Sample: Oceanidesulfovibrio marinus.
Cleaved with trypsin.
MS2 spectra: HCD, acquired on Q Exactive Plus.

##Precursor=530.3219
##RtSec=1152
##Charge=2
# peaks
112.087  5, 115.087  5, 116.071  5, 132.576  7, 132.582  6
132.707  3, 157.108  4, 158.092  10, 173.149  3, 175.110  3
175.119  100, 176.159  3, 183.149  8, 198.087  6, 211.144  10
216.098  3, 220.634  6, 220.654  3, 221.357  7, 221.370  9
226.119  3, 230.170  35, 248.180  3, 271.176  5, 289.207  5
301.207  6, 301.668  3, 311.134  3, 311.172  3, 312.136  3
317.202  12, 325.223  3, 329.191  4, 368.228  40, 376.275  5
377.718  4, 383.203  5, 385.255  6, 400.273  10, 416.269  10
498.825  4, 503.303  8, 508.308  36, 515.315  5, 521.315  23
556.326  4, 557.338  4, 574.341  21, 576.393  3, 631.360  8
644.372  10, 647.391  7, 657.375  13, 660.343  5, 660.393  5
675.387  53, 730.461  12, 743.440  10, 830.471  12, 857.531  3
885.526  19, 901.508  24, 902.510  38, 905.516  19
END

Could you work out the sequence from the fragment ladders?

For precursor m/z 530.3219 and charge 2+: neutral mass 1058.629 Da.

y ladder as read from the C-terminus, with water plus a proton (19.018) as the base:
y1 175.119: +156.101 = R
y3 385.255: +210.136 = possibly L/I + P
y5 557.338: +172.083 = possibly A + T
y6 644.372: +87.034 = S
y7 743.440: +99.068 = V
The gap from the last y ion to the whole peptide (MH+) is 316.20, which corresponds to S with the terminal +229.16

b ladder from the N-terminus, baseline proton = 1.007:
b1 317.202: +316.195 = S with the terminal +229.16
b2 416.269: +99.067 = V
b3 503.303: +87.034 = S
b4 574.341: +71.038 = A
b5 675.387: +101.046 = T
b7 885.526: +210.139 = possibly L/I + P
Difference between MH+ less water and the last b ion: 156.10 = R

Reading, N- to C-terminus: [+229.1629]-SVSAT{210.139}R (unresolved stretches are given as masses).

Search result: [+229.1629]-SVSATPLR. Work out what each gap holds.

PL weighs 210.137, for the gap of 210.139.
Whole peptide: calculated 1058.629 Da, measured 1058.629.

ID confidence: 99%
Fragment ions:
* 175.119 = y(1) +R
* 385.255 = y(3) +PL
* 557.338 = y(5) +AT
* 644.372 = y(6) +S
* 743.440 = y(7) +V
* 317.202 = b(1) +[+229.1629]-S
* 416.269 = b(2) +V
* 503.303 = b(3) +S
* 574.341 = b(4) +A
* 675.387 = b(5) +T
* 885.526 = b(7) +PL
* 157.108 = y(1)-18
* 158.092 = y(1)-17
* 271.176 = y(2)-17
* 368.228 = y(3)-17
* 556.326 = b(4)-18
* 657.375 = b(5)-18
* 289.207 = a(1)
* 647.391 = a(5)
* 857.531 = a(7)
* 521.315 = precursor-18^2+
* 183.149 = int. PL-28
* 211.144 = int. PL
* 112.087 = Imm-R-17
* 230.170 = whole tag